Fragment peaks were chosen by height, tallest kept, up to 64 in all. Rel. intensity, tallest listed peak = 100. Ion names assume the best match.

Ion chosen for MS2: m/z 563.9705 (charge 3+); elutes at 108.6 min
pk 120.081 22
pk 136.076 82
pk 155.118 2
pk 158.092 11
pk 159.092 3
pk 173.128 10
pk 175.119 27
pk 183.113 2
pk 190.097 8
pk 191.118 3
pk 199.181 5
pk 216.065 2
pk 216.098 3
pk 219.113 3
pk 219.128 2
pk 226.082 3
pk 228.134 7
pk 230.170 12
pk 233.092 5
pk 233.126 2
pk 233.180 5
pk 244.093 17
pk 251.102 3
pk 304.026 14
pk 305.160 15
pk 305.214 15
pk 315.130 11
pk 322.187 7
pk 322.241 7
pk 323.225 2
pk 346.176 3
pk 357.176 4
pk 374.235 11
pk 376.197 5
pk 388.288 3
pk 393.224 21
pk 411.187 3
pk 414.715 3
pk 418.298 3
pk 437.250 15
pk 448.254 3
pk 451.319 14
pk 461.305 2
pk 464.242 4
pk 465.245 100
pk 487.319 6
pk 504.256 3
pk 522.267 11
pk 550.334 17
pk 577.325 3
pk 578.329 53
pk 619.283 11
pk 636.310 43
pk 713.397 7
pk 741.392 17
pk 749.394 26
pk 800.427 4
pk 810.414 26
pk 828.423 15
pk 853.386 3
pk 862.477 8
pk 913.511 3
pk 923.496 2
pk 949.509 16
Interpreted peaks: {"b1": 465.25, "imm(Y)": 136.08, "b2": 578.33, "y5": 636.31, "y1": 175.12, "y6": 749.39, "b4-H2O": 810.41, "imm(F)": 120.08, "y3": 393.22, "a2": 550.33, "b3": 741.39, "int NE": 244.09, "y8": 949.51, "b4": 828.42, "tag ion": 305.21, "y2-NH3": 305.16, "a1": 437.25, "y5-NH3": 619.28, "int NEA": 315.13, "y4": 522.27, "y1-NH3": 158.09, "y7": 862.48, "a3": 713.40, "y2": 322.19, "int IN": 228.13, "y3-NH3": 376.20, "int YS-H2O": 233.09, "a4": 800.43, "int INE": 357.18, "int AF": 219.11, "int NE-CO": 216.10, "int NE-H2O": 226.08, "int AF-CO": 191.12, "y4-H2O": 504.26, "int YS": 251.10, "b5-H2O": 923.50}
Rank 1: [TMTpro]-C[Carbamidomethyl]LYSLINEAFR (99%)
Molecular formula: C70[13C]7H121N17[15N]2O21S
Calculated monoisotopic mass: 1688.8881 Da
Precursor error: +0.9 ppm
From protein: Peroxisomal bifunctional enzyme (Ehhadh, P07896)
Protein's organism: Rattus norvegicus
Stretches of unproven order: none

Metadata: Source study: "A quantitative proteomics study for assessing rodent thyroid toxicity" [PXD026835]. The sample analysed here came from Rattus norvegicus. Cleavage enzyme: trypsin. Tandem mass spectra were obtained on Q Exactive HF by means of HCD fragmentation.